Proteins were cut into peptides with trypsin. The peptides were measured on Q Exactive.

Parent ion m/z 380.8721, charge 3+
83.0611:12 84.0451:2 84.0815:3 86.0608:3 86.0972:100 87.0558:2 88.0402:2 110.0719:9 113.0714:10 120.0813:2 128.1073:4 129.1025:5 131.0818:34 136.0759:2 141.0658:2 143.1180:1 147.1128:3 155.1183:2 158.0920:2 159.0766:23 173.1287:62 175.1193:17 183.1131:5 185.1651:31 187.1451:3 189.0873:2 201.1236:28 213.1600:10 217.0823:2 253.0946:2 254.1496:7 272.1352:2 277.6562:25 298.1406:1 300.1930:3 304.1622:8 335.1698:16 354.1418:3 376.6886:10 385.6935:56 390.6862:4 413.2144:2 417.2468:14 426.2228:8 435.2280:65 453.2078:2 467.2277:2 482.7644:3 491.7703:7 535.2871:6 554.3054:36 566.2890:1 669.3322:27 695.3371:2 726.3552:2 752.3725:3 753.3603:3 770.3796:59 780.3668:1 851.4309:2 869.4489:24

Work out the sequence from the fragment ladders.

The 3+ precursor at m/z 380.8721 corresponds to a neutral mass of 1139.594 Da.

y series, reading in from the C-terminus, initial value water plus a proton (19.018):
y1 175.1193: +156.1015 = R
y2 304.1622: +129.0429 = E
y3 417.2468: +113.0846 = L/I
y4 554.3054: +137.0586 = H
y5 669.3322: +115.0268 = D
y6 770.3796: +101.0474 = T
y7 869.4489: +99.0693 = V
What is left from the last y ion to MH+: 271.15 = a stretch that the mass alone does not identify

Combined: [271.15]VTDHLER. These steps give only the mass of each gap. Mass does not tell L from I, so L stands for either.

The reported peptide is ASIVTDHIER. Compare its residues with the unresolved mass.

271.15 = ASI (calculated 271.153)
Its calculated mass is 1139.593 Da, and the precursor gives 1139.594.

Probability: 99%
Ions assigned:
ion	m/z
E-H2O immonium	84.05
L/I immonium	86.10
D immonium	88.04
H immonium	110.07
a2	131.08
b2-H2O	141.07
y1-NH3	158.09
b2	159.08
internal SI-CO	173.13
y1	175.12
internal SI-H2O	183.11
internal IV-CO	185.17
internal TD-CO	189.09
internal SI	201.12
internal IV	213.16
internal TD	217.08
internal DH	253.09
b3-H2O	254.15
y4²⁺	277.66
internal SIV	300.19
y2	304.16
y5²⁺	335.17
internal TDH	354.14
y6-H2O²⁺	376.69
y6²⁺	385.69
y3	417.25
y7-H2O²⁺	426.22
y7²⁺	435.23
internal VTDH	453.21
internal TDHI	467.23
y8-H2O²⁺	482.76
y8²⁺	491.77
y9²⁺	535.29
y4	554.31
y5	669.33
y6-H2O	752.37
y6-NH3	753.36
y6	770.38
y7-H2O	851.43
y7	869.45